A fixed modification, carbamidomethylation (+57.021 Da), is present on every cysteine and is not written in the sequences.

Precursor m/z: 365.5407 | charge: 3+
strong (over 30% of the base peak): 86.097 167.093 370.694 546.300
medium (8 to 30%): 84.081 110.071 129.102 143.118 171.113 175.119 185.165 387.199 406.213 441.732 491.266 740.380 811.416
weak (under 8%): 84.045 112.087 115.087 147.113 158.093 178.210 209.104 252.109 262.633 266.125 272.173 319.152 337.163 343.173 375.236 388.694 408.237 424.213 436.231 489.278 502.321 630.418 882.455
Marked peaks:
86.097: imm L/I
370.694: y6^2
129.102: y1-18
406.213: y7^2
740.380: y6
143.118: a1
84.081: imm K-17
811.416: y7
171.113: b1
147.113: y1
Sequences that fit: {"[Acetyl]-KIANFFNAK": "80%", "other": "20%"}
Neutral mass: 1093.600 Da

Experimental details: Sample organism: Borreliella burgdorferi. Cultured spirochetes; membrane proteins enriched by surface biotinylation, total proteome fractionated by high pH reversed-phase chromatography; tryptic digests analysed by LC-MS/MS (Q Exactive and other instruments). Sample conditions: run type: fraction series; strain: B31-5A4; extract: total proteome, high pH reversed-phase fractionation; fraction: fraction 4.